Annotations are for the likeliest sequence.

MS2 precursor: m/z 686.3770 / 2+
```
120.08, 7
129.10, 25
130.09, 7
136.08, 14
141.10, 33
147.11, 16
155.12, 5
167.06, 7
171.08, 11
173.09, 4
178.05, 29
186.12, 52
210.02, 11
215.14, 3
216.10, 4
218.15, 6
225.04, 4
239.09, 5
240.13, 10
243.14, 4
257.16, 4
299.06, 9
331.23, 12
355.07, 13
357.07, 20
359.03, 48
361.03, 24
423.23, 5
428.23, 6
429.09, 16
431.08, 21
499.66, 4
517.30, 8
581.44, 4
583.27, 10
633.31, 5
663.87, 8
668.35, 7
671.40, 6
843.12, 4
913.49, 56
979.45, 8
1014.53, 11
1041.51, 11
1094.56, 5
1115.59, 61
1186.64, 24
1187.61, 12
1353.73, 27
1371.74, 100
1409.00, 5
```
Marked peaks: 147.11 [y1+] | 218.15 [y2+] | 331.23 [y3+] | 517.30 [y5+] | 913.49 [y9+] | 1014.53 [y10+] | 1115.59 [y11+] | 1186.64 [y12+] | 186.12 [b1+] | 257.16 [b2+] | 428.23 [b8++] | 1041.51 [b10+] | 129.10 [y1-H2O+] | 130.09 [y1-NH3+] | 240.13 [b2-NH3+] | 1371.74 [precursor+] | 583.27 [int PEVAAD]
Possible peptides:
* (+57.02)-KATTPEVAADLAK [55%]
* K(+57.02)ATTPEVAADLAK [35%]
These differ only in where the modification sits.
Source protein: TPR repeat-containing protein (Fjoh_0488, A5FMN9); Residues: 437-449; Neutral mass: 1370.739 Da

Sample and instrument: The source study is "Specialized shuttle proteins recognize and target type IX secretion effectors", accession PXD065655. This one is from Flavobacterium johnsoniae. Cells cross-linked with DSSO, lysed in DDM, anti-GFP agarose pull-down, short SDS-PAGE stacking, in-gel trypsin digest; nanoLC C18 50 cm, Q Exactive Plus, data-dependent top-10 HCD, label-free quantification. Sample details: strain: CJ1827 (streptomycin-resistant derivative of ATCC 17061); material: cell lysate; medium: Casitone Yeast Extract (CYE); extract: anti-GFP co-immunoprecipitation after DSSO cross-linking. Digestion of the proteins employed trypsin. Instrument | Q Exactive Plus. Multiply charged fragments may be listed at their singly charged m/z, since the data were charge-deconvoluted.